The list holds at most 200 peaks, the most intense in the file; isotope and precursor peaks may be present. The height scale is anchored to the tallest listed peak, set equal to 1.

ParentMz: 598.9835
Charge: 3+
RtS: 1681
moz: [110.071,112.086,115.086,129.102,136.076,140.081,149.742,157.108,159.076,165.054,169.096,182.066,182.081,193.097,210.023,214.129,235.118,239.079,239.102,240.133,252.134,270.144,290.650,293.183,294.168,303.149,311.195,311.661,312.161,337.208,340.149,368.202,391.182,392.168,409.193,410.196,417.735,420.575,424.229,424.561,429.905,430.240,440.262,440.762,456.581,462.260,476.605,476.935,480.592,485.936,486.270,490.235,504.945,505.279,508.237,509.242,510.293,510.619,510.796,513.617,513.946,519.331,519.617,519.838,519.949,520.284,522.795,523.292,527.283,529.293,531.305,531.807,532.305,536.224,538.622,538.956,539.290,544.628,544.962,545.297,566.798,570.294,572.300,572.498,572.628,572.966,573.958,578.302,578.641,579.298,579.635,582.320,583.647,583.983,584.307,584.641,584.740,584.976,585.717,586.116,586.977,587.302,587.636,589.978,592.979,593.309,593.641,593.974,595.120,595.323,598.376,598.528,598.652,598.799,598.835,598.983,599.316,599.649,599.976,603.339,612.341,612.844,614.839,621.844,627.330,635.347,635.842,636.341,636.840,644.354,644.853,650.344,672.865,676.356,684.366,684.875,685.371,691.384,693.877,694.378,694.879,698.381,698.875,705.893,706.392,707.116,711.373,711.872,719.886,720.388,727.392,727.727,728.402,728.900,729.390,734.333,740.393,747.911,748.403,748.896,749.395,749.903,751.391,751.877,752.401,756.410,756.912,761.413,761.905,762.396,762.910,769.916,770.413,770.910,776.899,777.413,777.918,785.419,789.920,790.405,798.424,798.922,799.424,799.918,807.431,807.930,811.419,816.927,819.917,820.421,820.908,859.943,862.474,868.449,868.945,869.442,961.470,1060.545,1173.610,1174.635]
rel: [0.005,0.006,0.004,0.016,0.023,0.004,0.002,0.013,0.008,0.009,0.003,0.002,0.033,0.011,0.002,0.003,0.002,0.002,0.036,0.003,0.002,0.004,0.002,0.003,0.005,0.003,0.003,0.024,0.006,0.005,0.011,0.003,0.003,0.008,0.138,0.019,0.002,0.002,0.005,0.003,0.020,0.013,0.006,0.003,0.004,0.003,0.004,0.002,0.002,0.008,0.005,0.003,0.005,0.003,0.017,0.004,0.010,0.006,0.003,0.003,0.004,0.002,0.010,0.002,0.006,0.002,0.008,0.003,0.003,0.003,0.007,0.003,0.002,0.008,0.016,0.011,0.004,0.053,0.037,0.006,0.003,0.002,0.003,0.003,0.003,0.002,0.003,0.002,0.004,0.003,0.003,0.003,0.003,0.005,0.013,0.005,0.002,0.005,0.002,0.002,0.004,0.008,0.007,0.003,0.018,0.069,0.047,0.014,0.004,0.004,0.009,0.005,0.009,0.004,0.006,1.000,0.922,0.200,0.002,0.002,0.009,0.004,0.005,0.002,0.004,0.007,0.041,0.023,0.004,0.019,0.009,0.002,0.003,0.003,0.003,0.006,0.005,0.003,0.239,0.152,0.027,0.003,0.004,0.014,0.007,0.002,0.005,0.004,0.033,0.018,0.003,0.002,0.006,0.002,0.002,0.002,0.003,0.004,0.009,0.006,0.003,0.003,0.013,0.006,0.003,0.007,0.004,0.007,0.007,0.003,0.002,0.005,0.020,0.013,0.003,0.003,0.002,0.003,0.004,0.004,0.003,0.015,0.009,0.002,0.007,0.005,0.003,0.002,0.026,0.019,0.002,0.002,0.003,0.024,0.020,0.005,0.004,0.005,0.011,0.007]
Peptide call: RHDGRLVARPEPATGY
Estimated confidence: 99%
Chemical formula: C77H123N27O23
Protein: Fascin (FSCN1, Q16658)
Organism: Homo sapiens
Fragment assignments:
110.071: imm(H)
112.086: imm(R-NH3)
136.076: imm(Y)
159.076: int TG
169.096: int PA
182.081: y1
214.129: int GR
239.102: y2
252.134: int PAT-H2O
270.144: int PAT
294.168: b2
303.149: b5-NH3^2
311.661: b5^2
312.161: b5^2 M+1
340.149: y3
368.202: b6^2
391.182: b3-H2O
392.168: b3-NH3
409.193: b3
410.196: b3 M+1
417.735: b7^2
490.235: y5-H2O
508.237: y5
509.242: y5 M+1
522.795: b9-NH3^2
523.292: b9-NH3^2 M+1
531.305: b9^2
531.807: b9^2 M+1
532.305: b9^2 M+2
592.979: precursor-H2O^3
593.309: precursor-NH3^3
593.641: precursor-NH3^3 M+1
593.974: precursor-NH3^3 M+2
598.983: precursor^3
599.316: precursor^3 M+1
599.649: precursor^3 M+2
635.347: b11-H2O^2
635.842: b11-NH3^2
636.341: b11-NH3^2 M+1
636.840: b11-NH3^2 M+2
644.354: b11^2
644.853: b11^2 M+1
684.366: b12-NH3^2
684.875: y13-H2O^2
685.371: y13-H2O^2 M+1
693.877: y13^2
694.378: y13^2 M+1
694.879: y13^2 M+2
719.886: b13-NH3^2
720.388: b13-NH3^2 M+1
728.402: b13^2
728.900: b13^2 M+1
734.333: y7
751.391: y14^2
769.916: b14-H2O^2
770.413: b14-NH3^2
770.910: b14-NH3^2 M+1
798.424: b15-H2O^2
798.922: b15-NH3^2
799.424: b15-NH3^2 M+1
807.431: b15^2
807.930: b15^2 M+1
819.917: y15^2
820.421: y15^2 M+1
961.470: y9
1060.545: y10
1173.610: y11

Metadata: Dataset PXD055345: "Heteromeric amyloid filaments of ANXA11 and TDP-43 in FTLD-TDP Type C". The sample originates from Homo sapiens. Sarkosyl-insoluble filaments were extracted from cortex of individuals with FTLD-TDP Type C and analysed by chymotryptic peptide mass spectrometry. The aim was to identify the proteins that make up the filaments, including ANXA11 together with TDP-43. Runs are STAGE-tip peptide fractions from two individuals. Digest: chymotrypsin. Setup: Q Exactive Plus, HCD.